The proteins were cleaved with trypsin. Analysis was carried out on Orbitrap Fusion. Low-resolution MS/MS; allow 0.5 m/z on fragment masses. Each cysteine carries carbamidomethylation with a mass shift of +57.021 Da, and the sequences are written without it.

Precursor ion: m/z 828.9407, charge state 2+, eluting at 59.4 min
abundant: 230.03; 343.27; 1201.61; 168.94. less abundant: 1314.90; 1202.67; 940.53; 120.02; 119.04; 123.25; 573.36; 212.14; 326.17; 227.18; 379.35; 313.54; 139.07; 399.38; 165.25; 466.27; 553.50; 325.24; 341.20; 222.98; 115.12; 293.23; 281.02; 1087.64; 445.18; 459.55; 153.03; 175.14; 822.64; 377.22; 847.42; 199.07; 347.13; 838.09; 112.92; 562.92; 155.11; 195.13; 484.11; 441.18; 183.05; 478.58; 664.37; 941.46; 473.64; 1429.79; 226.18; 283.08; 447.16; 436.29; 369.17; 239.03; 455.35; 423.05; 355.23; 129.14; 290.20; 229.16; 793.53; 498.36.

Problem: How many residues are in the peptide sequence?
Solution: Number of residues: 14.

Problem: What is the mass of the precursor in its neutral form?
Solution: Result 1655.867 Da; calc: (m/z − 1.00728) × 2.

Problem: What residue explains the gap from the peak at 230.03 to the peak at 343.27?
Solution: The interval measures 113.24 and matches leucine or isoleucine (L/I), residue mass 113.08.

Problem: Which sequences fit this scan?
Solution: TQLINFFEVVSGFR [0.99]

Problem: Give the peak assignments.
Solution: immonium F = 120.02 | y1 = 175.14 | b2-H2O = 212.14 | b2 = 230.03 | b3-H2O = 325.24 | b3-NH3 = 326.17 | b3 = 343.27 | y3 = 379.35 | y4 = 466.27 | y6 = 664.37 | y7 = 793.53 | b7-NH3 = 847.42 | y8 = 940.53 | y8 isotope = 941.46 | y9 = 1087.64 | y10 = 1201.61 | y10 isotope = 1202.67

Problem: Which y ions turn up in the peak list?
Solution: y1, y3, y4, y6, y7, y8, y9 and y10.

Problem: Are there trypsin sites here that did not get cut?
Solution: Missed cleavages: none.

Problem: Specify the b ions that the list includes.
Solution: b2 and b3.

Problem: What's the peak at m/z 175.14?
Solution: The peak at m/z 175.14 is assigned to y1, which represents the last residue (R), charge 1+.